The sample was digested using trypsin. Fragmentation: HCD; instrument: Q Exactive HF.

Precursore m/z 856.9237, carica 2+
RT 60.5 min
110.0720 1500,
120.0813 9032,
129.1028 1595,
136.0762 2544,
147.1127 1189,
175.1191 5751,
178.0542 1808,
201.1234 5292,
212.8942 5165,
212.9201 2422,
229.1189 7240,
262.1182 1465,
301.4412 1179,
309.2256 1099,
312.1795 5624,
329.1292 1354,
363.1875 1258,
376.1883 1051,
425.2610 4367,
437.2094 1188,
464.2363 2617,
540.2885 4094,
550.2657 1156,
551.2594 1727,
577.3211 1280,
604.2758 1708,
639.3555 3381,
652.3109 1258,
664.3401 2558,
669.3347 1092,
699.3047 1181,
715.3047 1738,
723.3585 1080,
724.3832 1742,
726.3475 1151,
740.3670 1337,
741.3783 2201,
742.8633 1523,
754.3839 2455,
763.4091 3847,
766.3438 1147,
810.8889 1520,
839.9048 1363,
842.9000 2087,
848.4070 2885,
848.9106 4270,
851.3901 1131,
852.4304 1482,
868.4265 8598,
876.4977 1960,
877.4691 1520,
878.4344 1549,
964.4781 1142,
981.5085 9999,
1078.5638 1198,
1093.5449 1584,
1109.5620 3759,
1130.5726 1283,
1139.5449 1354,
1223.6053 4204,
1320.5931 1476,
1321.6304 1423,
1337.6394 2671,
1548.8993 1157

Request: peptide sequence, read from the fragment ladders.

The precursor sits at m/z 856.9237 with charge 2+, so the neutral mass is 1711.833 Da.

y-ion ladder, read starting at the C-terminus, from H2O plus a proton (19.018):
y1 175.1191: +156.1013 = R
y2 312.1795: +137.0604 = H
y3 425.2610: +113.0815 = L/I
y4 540.2885: +115.0275 = D
y5 639.3555: +99.0670 = V
y6 754.3839: +115.0284 = D
y7 868.4265: +114.0426 = N
y8 981.5085: +113.0820 = L/I
y9 1109.5620: +128.0535 = Q
y10 1223.6053: +114.0433 = N
y11 1337.6394: +114.0341 = N
From the final y ion to the whole peptide (MH+): 375.20 = a gap, not read here

b series, reading in from the N-terminus, initial value a proton (1.007):
b2 229.1189: +228.1116 = a gap (could be D + L/I, or E + V, or M + P, in either order)
b3 376.1883: +147.0694 = F
b5 604.2758: +228.0875 = a gap (could be M + P, or N + N, in either order)

Putting the steps together: (228.1116 Da)FNNQLNDVDLHR. This is not a full sequence. L stands for leucine or isoleucine, which have the same mass.

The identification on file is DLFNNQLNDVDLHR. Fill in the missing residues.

- DL: calculated 228.111, observed 228.1116
Its calculated mass is 1711.828 Da, and the precursor gives 1711.833.

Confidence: very strong
Assignments: y1 at 175.12, y2 at 312.18, y3 at 425.26, y4 at 540.29, y5 at 639.36, y6 at 754.38, y7 at 868.43, y8 at 981.51, y9 at 1109.56, y10 at 1223.61, y11 at 1337.64, y11^2+ at 669.33, y12^2+ at 742.86, b2 at 229.12, b3 at 376.19, b5 at 604.28, y7-17 at 851.39, y8-17 at 964.48, b6-17 at 715.30, a2 at 201.12, prec-17^2+ at 848.41, internal FN at 262.12, imm. H at 110.07, imm. F at 120.08, prec-17^2+ iso1 at 848.91